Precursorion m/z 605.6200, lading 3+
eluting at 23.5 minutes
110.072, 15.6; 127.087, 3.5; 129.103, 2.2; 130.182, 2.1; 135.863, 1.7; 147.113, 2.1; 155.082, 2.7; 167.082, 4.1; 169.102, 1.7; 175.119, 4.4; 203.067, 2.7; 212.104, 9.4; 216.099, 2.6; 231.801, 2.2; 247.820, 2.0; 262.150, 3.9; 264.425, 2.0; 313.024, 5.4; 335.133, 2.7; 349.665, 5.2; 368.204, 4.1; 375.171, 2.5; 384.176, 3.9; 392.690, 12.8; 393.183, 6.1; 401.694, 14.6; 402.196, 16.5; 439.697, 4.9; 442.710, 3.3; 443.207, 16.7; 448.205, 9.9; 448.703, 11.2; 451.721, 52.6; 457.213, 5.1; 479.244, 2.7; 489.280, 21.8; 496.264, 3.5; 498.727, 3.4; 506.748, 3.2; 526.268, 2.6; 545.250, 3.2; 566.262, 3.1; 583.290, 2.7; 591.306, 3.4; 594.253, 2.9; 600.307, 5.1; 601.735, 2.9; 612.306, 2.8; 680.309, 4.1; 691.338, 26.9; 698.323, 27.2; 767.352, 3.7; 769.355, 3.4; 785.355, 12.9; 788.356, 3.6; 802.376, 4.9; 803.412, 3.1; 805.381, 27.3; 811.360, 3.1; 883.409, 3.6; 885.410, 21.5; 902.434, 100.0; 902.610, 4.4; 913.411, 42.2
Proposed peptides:
#1 (+43.01)-VPKQSDSQPNSDNLSR (90%)
Mods: carbamylation on the N-terminus
Elemental formula: C72H119N25O30
Theoretical neutral mass: 1813.8555 Da
Precursor error: -9.5 ppm
Explained intensity: 49%
Bond coverage: 6 of 15
Taxon: Homo sapiens
Precursor neutral mass: 1813.838 Da
Order not shown by the fragments: V1-Q8, S11-D12, N13-L14
What each peak is:
110.072, 15.6 "?"; 127.087, 3.5 "?"; 129.103, 2.2 "?"; 130.182, 2.1 "?"; 135.863, 1.7 "?"; 147.113, 2.1 "?"; 155.082, 2.7 "?"; 167.082, 4.1 "?"; 169.102, 1.7 "?"; 175.119, 4.4 "y1"; 203.067, 2.7 "internal SD"; 212.104, 9.4 "internal PN"; 216.099, 2.6 "internal QS"; 231.801, 2.2 "?"; 247.820, 2.0 "?"; 262.150, 3.9 "y2"; 264.425, 2.0 "?"; 313.024, 5.4 "?"; 335.133, 2.7 "?"; 349.665, 5.2 "?"; 368.204, 4.1 "?"; 375.171, 2.5 "?"; 384.176, 3.9 "?"; 392.690, 12.8 "?"; 393.183, 6.1 "?"; 401.694, 14.6 "?"; 402.196, 16.5 "?"; 439.697, 4.9 "?"; 442.710, 3.3 "?"; 443.207, 16.7 "y8-NH3++"; 448.205, 9.9 "?"; 448.703, 11.2 "?"; 451.721, 52.6 "y8++"; 457.213, 5.1 "?"; 479.244, 2.7 "?"; 489.280, 21.8 "y4"; 496.264, 3.5 "?"; 498.727, 3.4 "?"; 506.748, 3.2 "y9-H2O++"; 526.268, 2.6 "?"; 545.250, 3.2 "?"; 566.262, 3.1 "?"; 583.290, 2.7 "?"; 591.306, 3.4 "?"; 594.253, 2.9 "?"; 600.307, 5.1 "?"; 601.735, 2.9 "?"; 612.306, 2.8 "?"; 680.309, 4.1 "?"; 691.338, 26.9 "y6"; 698.323, 27.2 "?"; 767.352, 3.7 "?"; 769.355, 3.4 "?"; 785.355, 12.9 "?"; 788.356, 3.6 "?"; 802.376, 4.9 "?"; 803.412, 3.1 "?"; 805.381, 27.3 "y7"; 811.360, 3.1 "?"; 883.409, 3.6 "?"; 885.410, 21.5 "y8-NH3"; 902.434, 100.0 "y8"; 902.610, 4.4 "?"; 913.411, 42.2 "?"

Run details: The origin of the sample is Homo sapiens. These are HCD spectra.